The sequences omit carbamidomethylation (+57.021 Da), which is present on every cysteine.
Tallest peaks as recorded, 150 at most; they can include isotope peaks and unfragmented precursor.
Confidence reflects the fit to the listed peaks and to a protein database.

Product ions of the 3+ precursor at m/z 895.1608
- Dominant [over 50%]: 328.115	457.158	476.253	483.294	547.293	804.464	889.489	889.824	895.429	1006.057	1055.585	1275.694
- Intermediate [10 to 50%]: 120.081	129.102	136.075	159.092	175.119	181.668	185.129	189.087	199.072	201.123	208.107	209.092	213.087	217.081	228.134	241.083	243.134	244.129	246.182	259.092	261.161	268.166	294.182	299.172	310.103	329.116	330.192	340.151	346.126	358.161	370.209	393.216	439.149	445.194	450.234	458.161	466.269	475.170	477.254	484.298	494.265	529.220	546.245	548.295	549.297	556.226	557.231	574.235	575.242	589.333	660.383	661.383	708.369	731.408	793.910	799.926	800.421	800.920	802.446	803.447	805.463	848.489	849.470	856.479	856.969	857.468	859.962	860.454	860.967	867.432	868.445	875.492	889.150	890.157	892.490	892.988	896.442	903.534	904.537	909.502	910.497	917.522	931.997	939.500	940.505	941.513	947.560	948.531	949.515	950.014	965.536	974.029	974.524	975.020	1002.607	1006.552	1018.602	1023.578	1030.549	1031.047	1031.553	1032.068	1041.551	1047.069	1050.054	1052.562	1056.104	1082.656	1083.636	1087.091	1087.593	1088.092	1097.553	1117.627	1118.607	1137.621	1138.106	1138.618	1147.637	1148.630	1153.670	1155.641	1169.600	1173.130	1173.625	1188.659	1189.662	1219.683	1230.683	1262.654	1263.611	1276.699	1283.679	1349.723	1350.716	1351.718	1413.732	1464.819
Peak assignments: 246.18: y2 +VK; 804.46: y8; 903.53: y9 +V; 1002.61: y10 +V; 1117.63: y11 +D; 1188.66: y12 +A; 1275.69: y13 +S; 859.96: y17(2+); 1030.55: y20(2+) +LEV; 1087.09: y21(2+) +I; 1137.62: y22(2+) +T; 1173.13: y23(2+) +A; 940.51: b18(2+); 129.10: y1-18; 208.11: b2-18; 209.09: b2-17; 393.22: b4-17; 494.27: b5-17; 848.49: b8-18; 849.47: b8-17; 947.56: b9-18; 948.53: b9-17; 1018.60: b10-18; 1147.64: b11-18; 1262.65: b12-18; 932.00: b18-17(2+); 1097.55: b22-18(2+); 889.15: precursor-18(3+); 805.46: y8 13C; 889.49: precursor-18(3+) 13C; 889.82: precursor-18(3+) 13C2; 890.16: precursor-18(3+) 13C3; 904.54: y9 13C; 1031.05: y20(2+) 13C; 1031.55: y20(2+) 13C2; 1087.59: y21(2+) 13C; 1088.09: y21(2+) 13C2; 1173.63: y23(2+) 13C; 1189.66: y12 13C; 1276.70: y13 13C
Likeliest peptide: QPIATILEVAEDKSADVVGMSGLLVK (99%)
Elemental formula: C118H203N29O39S
Precursor error: +3.4 ppm
Backbone bonds with an ion: 12 of 25
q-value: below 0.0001
From protein: Methionine synthase (metH, O33259)
Location: 767-792
Taxon: Mycobacterium tuberculosis
Residues the ladder does not order: Q1-I3, L7-V9, A10-K13, G19-L24, V25-K26
Probably mixed in: ESEEVVLNALALMELTHAALPGM(+15.99)VK/3 at m/z 894.47, with 217.08: b2; 346.13: b3; 475.17: b4; 547.29: y5; 574.24: b5; 731.41: y7; 802.45: y8; 1413.73: y13

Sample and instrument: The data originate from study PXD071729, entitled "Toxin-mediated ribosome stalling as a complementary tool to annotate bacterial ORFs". organism=Mycobacterium tuberculosis H37Rv. Protease used: trypsin. Acquired on Orbitrap Eclipse.